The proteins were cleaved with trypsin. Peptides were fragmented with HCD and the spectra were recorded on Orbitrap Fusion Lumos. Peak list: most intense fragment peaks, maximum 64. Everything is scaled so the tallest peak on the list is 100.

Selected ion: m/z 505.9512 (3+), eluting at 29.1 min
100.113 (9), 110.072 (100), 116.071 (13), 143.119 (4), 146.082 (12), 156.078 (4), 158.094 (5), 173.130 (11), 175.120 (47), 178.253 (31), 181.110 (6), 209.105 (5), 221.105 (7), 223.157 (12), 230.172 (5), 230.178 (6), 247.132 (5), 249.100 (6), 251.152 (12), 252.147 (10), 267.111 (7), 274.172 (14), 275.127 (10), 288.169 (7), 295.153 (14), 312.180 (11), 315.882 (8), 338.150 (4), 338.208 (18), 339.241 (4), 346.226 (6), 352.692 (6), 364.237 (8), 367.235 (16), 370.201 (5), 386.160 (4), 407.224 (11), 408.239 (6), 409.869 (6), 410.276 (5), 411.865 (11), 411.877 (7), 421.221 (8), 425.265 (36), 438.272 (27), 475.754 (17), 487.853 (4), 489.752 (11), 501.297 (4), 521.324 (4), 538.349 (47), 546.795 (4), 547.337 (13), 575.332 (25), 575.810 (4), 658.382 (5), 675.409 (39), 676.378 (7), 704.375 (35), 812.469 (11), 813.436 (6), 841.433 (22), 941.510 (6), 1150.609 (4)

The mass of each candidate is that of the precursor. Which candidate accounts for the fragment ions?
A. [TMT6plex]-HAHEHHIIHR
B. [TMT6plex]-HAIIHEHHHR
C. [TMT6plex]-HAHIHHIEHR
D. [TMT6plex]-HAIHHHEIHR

Option A. For the b and y ions, the match counts are 17 for A, 4 for B, 7 for C and 5 for D.

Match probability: 99%
Peak labels: 110.07 = imm(H); 158.09 = y1-NH3; 175.12 = y1; 181.11 = internal-AH-CO; 209.11 = internal-AH; 223.16 = internal-HI-CO; 230.17 = cleaved tag; 247.13 = internal-HH-CO; 249.10 = internal-HE-H2O; 251.15 = internal-HI; 267.11 = internal-HE; 275.13 = internal-HH; 288.17 = b3++; 295.15 = y2-NH3; 312.18 = y2; 338.15 = internal-AHE; 338.21 = y5++; 339.24 = a1; 352.69 = b4++; 364.24 = internal-HII; 367.24 = b1; 408.24 = y3-NH3; 410.28 = a2; 421.22 = b5++; 425.27 = y3; 438.27 = b2; 489.75 = b6++; 501.30 = internal-HHII; 521.32 = y4-NH3; 538.35 = y4; 547.34 = a3; 575.33 = b3; 658.38 = y5-NH3; 675.41 = y5; 676.38 = a4; 704.38 = b4; 812.47 = y6; 813.44 = a5; 841.43 = b5; 941.51 = y7